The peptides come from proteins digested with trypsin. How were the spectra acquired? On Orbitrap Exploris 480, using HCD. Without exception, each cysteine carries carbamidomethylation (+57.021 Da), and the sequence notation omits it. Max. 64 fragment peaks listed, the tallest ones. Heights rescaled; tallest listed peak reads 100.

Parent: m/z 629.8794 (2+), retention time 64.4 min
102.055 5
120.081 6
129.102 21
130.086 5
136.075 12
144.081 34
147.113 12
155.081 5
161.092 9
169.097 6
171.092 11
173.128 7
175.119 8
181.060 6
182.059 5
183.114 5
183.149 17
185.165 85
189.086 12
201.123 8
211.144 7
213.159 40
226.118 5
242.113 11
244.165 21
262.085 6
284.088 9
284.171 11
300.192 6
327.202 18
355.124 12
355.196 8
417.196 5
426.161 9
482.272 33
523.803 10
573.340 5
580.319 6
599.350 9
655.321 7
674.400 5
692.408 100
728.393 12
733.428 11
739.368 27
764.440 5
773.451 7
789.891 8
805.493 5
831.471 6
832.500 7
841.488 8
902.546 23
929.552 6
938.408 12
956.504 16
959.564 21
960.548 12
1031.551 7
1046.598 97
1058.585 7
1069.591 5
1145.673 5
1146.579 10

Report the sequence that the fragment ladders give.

The precursor appears at m/z 629.8794 with charge 2+; its neutral mass is 1257.744 Da.

For the y series, read from the C-terminus and start from water plus a proton (19.018):
y1 147.113: +128.095 = K
y2 284.171: +137.058 = H
y4 482.272: +198.101 = a gap (could be P + T, in either order)
y6 692.408: +210.136 = a gap (could be L/I + P, in either order)
y7 805.493: +113.085 = L/I
y8 902.546: +97.053 = P
y9 959.564: +57.018 = G
y10 1046.598: +87.034 = S
y11 1145.673: +99.075 = V
Beyond the last y ion, up to the whole peptide (MH+): 113.08 = L/I

b series, reading in from the N-terminus, initial value a proton (1.007):
b2 213.159: +212.152 = a gap (could be L/I + V, in either order)
b3 300.192: +87.033 = S

Sequence with mass gaps: LVSGPL(210.136 Da)(198.101 Da)HK. L is written for L/I.

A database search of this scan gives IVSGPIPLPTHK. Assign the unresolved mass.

Gap 210.136 -> PL (210.137)
Gap 198.101 -> PT (198.100)
The peptide's calculated mass is 1257.745 Da.

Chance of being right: 0.99
Labelled peaks:
* 147.113 = y1
* 284.171 = y2
* 482.272 = y4
* 692.408 = y6
* 805.493 = y7
* 902.546 = y8
* 959.564 = y9
* 1046.598 = y10
* 523.803 = y10^2
* 1145.673 = y11
* 573.340 = y11^2
* 213.159 = b2
* 300.192 = b3
* 129.102 = y1-H2O
* 130.086 = y1-NH3
* 674.400 = y6-H2O
* 185.165 = a2
* 155.081 = internal-GP
* 183.149 = internal-PI-CO
* 211.144 = internal-PI
* 242.113 = internal-SGP
* 355.196 = internal-SGPI